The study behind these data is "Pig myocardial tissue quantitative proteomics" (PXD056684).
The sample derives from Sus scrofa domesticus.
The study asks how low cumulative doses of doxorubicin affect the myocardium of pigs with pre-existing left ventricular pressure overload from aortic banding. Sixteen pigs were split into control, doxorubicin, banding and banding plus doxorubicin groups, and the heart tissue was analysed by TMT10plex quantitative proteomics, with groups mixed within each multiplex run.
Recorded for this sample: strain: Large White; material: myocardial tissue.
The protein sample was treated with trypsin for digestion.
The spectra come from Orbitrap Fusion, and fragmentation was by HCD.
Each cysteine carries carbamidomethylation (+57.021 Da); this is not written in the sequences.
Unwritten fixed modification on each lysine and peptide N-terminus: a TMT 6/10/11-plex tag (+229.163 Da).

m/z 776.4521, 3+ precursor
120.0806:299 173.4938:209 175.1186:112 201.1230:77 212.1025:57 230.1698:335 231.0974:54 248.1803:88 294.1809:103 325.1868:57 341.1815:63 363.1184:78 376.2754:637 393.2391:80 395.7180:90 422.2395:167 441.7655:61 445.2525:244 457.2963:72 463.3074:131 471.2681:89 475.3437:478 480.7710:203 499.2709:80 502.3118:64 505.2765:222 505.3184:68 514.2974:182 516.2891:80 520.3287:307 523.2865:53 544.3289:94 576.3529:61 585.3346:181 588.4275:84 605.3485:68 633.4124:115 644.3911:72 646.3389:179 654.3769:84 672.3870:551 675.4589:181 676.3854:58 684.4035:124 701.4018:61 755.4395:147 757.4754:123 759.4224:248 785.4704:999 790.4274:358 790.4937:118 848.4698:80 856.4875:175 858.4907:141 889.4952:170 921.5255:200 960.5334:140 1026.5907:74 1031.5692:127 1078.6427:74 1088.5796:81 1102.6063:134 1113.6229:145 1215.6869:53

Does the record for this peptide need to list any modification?
None to report.

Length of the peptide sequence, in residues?
17 residues.

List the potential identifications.
NLSQLPPVQTVMDSLVK [very strong]

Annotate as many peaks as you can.
230.1698	tag ion
294.1809	internal-PPV
325.1868	internal-PVQ
376.2754	y1
422.2395	internal-PPVQ
457.2963	b2
475.3437	y2
523.2865	internal-PPVQT
544.3289	b3
588.4275	y3
644.3911	a4
654.3769	b4-H2O
672.3870	b4
675.4589	y4
757.4754	a5
785.4704	b5
790.4937	y5
921.5255	y6
1078.6427	b8

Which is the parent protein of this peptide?
Hydroxyacid-oxoacid transhydrogenase, mitochondrial (A0A8D1VXQ2), residues 132 to 148; the same sequence is also encoded elsewhere (other genes: 8).

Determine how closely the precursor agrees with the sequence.
The calculated m/z is 776.4518, so the error is +0.4 ppm.

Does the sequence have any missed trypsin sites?
No, none.

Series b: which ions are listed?
b2, b3, b4, b5 and b8.